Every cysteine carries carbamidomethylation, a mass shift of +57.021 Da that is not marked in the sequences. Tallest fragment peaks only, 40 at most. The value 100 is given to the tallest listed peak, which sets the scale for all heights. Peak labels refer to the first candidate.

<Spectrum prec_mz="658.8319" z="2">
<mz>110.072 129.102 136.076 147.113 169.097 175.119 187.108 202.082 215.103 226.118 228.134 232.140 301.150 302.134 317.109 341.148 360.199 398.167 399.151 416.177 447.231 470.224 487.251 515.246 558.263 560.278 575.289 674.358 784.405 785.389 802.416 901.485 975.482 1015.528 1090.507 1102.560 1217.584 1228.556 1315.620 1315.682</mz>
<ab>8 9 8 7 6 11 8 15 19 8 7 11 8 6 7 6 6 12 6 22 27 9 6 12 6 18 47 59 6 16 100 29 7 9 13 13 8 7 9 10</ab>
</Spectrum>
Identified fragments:
175.119: y1
187.108: a2
202.082: internal-SN
215.103: b2
228.134: internal-VQ
232.140: y2
301.150: internal-SNV
302.134: b3
317.109: internal-DSN
360.199: y3
398.167: b4-18
399.151: b4-17
416.177: b4
447.231: y4
487.251: a5
515.246: b5
558.263: y5-17
575.289: y5
674.358: y6
784.405: y7-18
785.389: y7-17
802.416: y7
901.485: y8
1015.528: y9
1102.560: y10
1217.584: y11
Rank 1: VDSNVQVQSQGR 99%
Modifications: none
Molecular formula: C52H89N19O21
Explained intensity: 79%
Cleavages seen: 11 of 11
Observed mass: 1315.649 Da
Residues whose order the peaks leave open: none

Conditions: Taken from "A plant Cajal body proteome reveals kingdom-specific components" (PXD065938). The material is from Nicotiana benthamiana. Experimental condition: material: leaf; extract: streptavidin-enriched biotinylated proteins; treatment: biotin labelling; method: Q Exactive HF, top7; pooled peak list. enzyme=trypsin. Processing: isotope clusters collapsed and converted to charge 1; other peaks left as measured.